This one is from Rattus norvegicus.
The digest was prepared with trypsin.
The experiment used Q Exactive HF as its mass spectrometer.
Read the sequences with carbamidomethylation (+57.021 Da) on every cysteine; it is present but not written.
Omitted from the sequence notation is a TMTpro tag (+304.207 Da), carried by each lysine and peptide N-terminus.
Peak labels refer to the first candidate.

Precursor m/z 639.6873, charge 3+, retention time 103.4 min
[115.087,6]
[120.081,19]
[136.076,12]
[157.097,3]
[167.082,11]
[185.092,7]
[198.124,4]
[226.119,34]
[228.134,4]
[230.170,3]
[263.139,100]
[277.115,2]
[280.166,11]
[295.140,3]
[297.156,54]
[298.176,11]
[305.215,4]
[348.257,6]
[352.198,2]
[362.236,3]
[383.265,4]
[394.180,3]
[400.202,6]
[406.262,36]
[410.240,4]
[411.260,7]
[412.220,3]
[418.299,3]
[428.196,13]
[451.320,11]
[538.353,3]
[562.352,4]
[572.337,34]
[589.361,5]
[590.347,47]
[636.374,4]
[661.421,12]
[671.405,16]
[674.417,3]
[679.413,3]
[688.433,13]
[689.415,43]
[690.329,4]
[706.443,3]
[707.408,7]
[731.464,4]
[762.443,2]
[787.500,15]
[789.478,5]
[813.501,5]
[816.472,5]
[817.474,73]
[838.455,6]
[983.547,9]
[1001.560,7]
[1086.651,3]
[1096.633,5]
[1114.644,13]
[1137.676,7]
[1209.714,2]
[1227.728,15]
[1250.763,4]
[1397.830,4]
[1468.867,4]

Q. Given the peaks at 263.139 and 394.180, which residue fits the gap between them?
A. The step is 131.041; methionine (M) has residue mass 131.040 and matches it.

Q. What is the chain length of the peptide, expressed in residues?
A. The peptide is 15 residues long.

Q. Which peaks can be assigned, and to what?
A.
y2	263.139
y3	394.180
y6	690.329
b1	406.262
b3	590.347
b4	689.415
b5	817.474
b7	1001.560
b8	1114.644
b9	1227.728
b3-H2O	572.337
b4-H2O	671.405
b7-H2O	983.547
b8-H2O	1096.633
b9-H2O	1209.714
a3	562.352
a4	661.421
a5	789.478
a8	1086.651
internal-PS-CO	157.097
internal-PS-H2O	167.082
internal-PS	185.092
internal-QP-CO	198.124
internal-QP	226.119
internal-VQ	228.134
internal-PSL-H2O	280.166
internal-PQA	297.156
internal-PSL	298.176
internal-LPQA	410.240
internal-PSLL	411.260
internal-PSVQ	412.220
internal-PQAM	428.196
internal-PSLLPQ	636.374
immonium F	120.081
intact tag	305.215

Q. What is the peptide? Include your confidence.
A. TPSVQPSLLPQAMPF
Est. probability: 99%

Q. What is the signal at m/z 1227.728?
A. The signal at m/z 1227.728 is annotated b9: the first 9 residues (TPSVQPSLL), charge 1+.